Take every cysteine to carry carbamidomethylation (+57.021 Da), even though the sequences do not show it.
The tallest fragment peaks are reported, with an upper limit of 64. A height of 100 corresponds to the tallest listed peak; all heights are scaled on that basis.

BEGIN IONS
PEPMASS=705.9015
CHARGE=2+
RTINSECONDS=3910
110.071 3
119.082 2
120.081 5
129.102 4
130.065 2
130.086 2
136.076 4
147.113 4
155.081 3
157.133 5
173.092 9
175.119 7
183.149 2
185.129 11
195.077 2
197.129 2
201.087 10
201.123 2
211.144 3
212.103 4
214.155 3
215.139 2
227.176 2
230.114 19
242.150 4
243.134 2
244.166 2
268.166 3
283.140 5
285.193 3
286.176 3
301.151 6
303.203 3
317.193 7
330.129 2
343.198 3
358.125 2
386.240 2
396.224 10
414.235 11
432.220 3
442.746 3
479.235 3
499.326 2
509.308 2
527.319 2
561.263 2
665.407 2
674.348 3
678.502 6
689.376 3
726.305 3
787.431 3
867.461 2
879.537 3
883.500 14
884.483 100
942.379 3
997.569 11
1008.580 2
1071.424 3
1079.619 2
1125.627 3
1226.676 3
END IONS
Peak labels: 175.119 -> y(1) +R; 317.193 -> y(3) +AA; 432.220 -> y(4) +D; 561.263 -> y(5) +Q[+0.9840]; 674.348 -> y(6) +L; 787.431 -> y(7) +L; 884.483 -> y(8) +P; 442.746 -> y(8)++; 997.569 -> y(9) +I; 1125.627 -> y(10) +Q; 1226.676 -> y(11) +T; 185.129 -> b(2) +IA; 286.176 -> b(3) +T; 414.235 -> b(4) +Q; 527.319 -> b(5) +I; 867.461 -> y(8)-NH3; 268.166 -> b(3)-H2O; 396.224 -> b(4)-H2O; 509.308 -> b(5)-H2O; 157.133 -> a(2); 386.240 -> a(4); 499.326 -> a(5); 155.081 -> int. AT-H2O; 173.092 -> int. AT; 183.149 -> int. IP-CO; 211.144 -> int. IP; 212.103 -> int. TQ-H2O; 214.155 -> int. QI-CO; 215.139 -> int. LQ[+0.9840]-CO; 227.176 -> int. LL; 230.114 -> int. TQ; 242.150 -> int. QI; 243.134 -> int. LQ[+0.9840]; 283.140 -> int. ATQ-H2O; 301.151 -> int. ATQ; 343.198 -> int. TQI
Assignment: IATQIPLLQ[+0.9840]DAAR, probability 99%
PTMs: deamidation on Q9
Molecular formula: C62H107N17O20
Precursor error: +0.4 ppm
Explained intensity: 72%

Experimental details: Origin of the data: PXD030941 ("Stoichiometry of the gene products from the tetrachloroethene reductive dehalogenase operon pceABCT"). The sample originates from Dehalobacter restrictus. Protein digestion was performed with trypsin. How were the spectra acquired? On Orbitrap Exploris 480, using HCD.